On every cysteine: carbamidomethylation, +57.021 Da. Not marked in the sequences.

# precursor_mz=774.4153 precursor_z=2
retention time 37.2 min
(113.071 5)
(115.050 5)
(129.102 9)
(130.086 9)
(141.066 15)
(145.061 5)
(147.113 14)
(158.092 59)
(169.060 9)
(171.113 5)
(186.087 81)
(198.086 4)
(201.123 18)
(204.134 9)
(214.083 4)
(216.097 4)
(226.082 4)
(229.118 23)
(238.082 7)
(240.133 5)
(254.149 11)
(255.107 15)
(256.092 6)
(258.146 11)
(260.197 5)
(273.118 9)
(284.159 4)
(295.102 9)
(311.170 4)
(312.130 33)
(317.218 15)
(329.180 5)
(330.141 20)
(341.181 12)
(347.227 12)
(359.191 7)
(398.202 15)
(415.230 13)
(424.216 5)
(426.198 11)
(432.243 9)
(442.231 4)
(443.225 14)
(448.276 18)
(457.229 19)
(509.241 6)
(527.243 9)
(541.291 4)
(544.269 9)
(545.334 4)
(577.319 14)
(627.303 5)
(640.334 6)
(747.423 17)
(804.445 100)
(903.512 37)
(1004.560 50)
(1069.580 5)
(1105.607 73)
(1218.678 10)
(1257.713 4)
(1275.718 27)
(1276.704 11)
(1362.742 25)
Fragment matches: int GG at 115.05, y1-H2O at 129.10, y1-NH3 at 130.09, int SG at 145.06, y1 at 147.11, a2 at 158.09, b2-NH3 at 169.06, int GL at 171.11, b2 at 186.09, int ASG-H2O at 198.09, int TV at 201.12, int ASG at 216.10, int SGL-H2O at 240.13, b3-H2O at 255.11, b3-NH3 at 256.09, int SGL at 258.15, y2 at 260.20, b3 at 273.12, b4-H2O at 312.13, int ASGL at 329.18, b4 at 330.14, y3 at 347.23, int SGLT at 359.19, a5 at 415.23, b5-NH3 at 426.20, b5 at 443.23, y4 at 448.28, b6-NH3 at 527.24, b6 at 544.27, y5 at 577.32, b7-H2O at 627.30, y7 at 747.42, y8 at 804.45, y9 at 903.51, y10 at 1004.56, y11 at 1105.61, y13-H2O at 1257.71, y13 at 1275.72, y14 at 1362.74
Ranked matches:
1. NASGLTTVGGIETSIK: 99%
Mods: none
Calculated mass: 1546.8203 Da
Matched intensity: 78%
Neutral mass: 1546.816 Da
Order not shown by the fragments: N1-A2, G10-I11

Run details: Cleaved with trypsin. Acquisition details: instrument Q Exactive HF, fragmentation HCD.